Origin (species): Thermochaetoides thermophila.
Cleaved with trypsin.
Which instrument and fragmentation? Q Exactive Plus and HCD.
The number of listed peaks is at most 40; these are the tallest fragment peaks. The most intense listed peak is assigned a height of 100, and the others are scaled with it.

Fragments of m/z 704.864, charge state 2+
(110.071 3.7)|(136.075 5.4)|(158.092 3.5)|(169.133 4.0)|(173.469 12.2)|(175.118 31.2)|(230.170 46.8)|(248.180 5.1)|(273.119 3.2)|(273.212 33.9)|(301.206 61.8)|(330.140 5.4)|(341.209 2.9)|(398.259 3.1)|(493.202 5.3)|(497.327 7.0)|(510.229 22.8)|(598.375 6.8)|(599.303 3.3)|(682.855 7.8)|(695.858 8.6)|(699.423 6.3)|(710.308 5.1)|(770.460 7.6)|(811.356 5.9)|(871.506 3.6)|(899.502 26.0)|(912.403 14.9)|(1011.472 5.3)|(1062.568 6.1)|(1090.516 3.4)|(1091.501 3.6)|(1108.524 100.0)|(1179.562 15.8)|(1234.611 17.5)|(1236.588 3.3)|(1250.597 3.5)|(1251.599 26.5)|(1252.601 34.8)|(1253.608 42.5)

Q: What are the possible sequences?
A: [+229.1629]-APVTTAEYGDR (firm, 99%)

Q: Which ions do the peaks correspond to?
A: 136.075: imm Y; 158.092: y1-17; 175.118: y1; 230.170: cleaved tag; 273.119: y2-17; 273.212: a1; 301.206: b1; 330.140: y3-17; 398.259: b2; 493.202: y4-17; 497.327: b3; 510.229: y4; 598.375: b4; 599.303: internal PVTTAE; 695.858: p-18(2+); 699.423: b5; 710.308: y6; 770.460: b6; 811.356: y7; 871.506: a7; 899.502: b7; 912.403: y8; 1011.472: y9; 1062.568: b8; 1090.516: y10-18; 1091.501: y10-17; 1108.524: y10; 1234.611: b10

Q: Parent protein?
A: Glycogen [starch] synthase (CTHT_0028430, G0S7Q3, Chaetomium thermophilum), residues 40 to 50.

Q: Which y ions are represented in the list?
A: y1, y4, y6, y7, y8, y9 and y10.

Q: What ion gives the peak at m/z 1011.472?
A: What appears at m/z 1011.472 is y9, namely the last 9 residues (VTTAEYGDR), charge 1+.

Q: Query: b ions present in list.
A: b1, b2, b3, b4, b5, b6, b7, b8 and b10.